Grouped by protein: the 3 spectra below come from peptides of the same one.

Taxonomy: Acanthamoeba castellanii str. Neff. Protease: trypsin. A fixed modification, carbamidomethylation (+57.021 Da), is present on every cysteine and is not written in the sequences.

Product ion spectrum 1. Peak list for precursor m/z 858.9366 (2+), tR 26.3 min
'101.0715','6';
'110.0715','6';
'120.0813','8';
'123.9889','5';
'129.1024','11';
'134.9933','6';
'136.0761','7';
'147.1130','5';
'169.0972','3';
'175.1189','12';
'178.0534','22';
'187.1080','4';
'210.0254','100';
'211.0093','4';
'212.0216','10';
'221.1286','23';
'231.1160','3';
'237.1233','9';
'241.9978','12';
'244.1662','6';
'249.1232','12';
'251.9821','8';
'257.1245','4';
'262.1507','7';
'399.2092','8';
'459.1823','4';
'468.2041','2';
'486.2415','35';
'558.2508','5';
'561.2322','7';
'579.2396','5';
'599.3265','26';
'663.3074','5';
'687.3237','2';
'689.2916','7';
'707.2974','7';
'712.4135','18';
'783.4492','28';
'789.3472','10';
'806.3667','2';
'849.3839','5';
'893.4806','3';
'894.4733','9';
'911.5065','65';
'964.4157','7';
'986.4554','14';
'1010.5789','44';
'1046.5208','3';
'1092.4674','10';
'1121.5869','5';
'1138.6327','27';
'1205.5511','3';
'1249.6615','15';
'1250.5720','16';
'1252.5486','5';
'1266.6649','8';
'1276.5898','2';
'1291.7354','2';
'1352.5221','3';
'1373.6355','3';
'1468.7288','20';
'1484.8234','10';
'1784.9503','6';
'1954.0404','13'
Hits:
1. TFSDQQVQAIISHSR (99%)
Annotation: {"Imm-Q": 101.0715, "Imm-H": 110.0715, "Imm-F": 120.0813, "y1": 175.1189, "a2": 221.1286, "b2-H2O": 231.1160, "b2": 249.1232, "int. QQ": 257.1245, "y2": 262.1507, "y3": 399.2092, "int. SDQQ": 459.1823, "y4": 486.2415, "b5-H2O": 561.2322, "b5": 579.2396, "y5": 599.3265, "b6-H2O": 689.2916, "b6": 707.2974, "y6": 712.4135, "y7": 783.4492, "b7-NH3": 789.3472, "b7": 806.3667, "y8-NH3": 894.4733, "y8": 911.5065, "y9": 1010.5789, "y10": 1138.6327, "y11-NH3": 1249.6615}

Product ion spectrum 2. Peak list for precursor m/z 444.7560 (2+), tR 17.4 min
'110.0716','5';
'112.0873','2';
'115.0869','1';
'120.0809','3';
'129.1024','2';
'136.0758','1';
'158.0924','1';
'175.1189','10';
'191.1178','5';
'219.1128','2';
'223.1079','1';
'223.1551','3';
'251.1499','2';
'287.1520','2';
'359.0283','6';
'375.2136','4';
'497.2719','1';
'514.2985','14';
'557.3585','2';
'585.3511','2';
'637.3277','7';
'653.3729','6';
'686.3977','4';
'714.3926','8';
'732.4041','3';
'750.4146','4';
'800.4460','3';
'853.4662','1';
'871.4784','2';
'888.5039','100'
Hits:
1. AFRPLER (99%)
Annotation: {"Imm-R-NH3": 112.0873, "Imm-F": 120.0809, "y1-NH3": 158.0924, "y1": 175.1189, "a2": 191.1178, "b2": 219.1128, "b3": 375.2136, "y4-NH3": 497.2719, "y4": 514.2985, "a5": 557.3585, "b5": 585.3511, "y5-NH3": 653.3729, "a6": 686.3977, "b6": 714.3926, "y6-NH3": 800.4460, "precursor": 888.5039}

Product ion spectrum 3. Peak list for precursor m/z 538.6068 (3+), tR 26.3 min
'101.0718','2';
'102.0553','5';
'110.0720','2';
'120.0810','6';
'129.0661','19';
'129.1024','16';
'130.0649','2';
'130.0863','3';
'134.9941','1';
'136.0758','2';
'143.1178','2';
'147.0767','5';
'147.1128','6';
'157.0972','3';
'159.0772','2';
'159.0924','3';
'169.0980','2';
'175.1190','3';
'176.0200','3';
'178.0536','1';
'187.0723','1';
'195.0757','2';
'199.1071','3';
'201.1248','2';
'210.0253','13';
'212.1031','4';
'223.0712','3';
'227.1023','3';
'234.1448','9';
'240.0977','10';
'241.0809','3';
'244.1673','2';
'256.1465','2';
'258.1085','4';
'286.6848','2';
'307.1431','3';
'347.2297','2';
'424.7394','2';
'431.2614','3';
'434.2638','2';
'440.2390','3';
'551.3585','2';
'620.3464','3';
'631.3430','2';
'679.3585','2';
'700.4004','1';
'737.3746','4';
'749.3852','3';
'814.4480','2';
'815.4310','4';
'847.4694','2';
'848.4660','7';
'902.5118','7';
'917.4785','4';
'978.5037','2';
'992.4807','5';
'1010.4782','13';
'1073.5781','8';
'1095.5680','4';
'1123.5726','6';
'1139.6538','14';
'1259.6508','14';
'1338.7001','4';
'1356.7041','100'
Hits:
1. EQPWRPAEWSLSK (99%)
Annotation: {"Imm-Q": 101.0718, "a1": 102.0553, "y1-H2O": 129.1024, "y1-NH3": 130.0863, "y1": 147.1128, "Imm-W": 159.0924, "int. PA": 169.0980, "int. SL": 201.1248, "y2": 234.1448, "b2-H2O": 240.0977, "b2-NH3": 241.0809, "b2": 258.1085, "y3": 347.2297, "y4": 434.2638, "int. PWR": 440.2390, "y5": 620.3464, "int. PWRPAE": 737.3746, "y6": 749.3852, "y8": 917.4785, "y9": 1073.5781, "y10": 1259.6508, "y11-H2O": 1338.7001, "y11": 1356.7041}

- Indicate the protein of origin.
  Uncharacterized protein (ACA1_234780, L8H177).

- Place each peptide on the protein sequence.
  TFSDQQVQAIISHSR (20-34), EQPWRPAEWSLSK (77-89), AFRPLER (193-199).

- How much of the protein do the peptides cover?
  Together they cover 35 out of 227 residues (15%).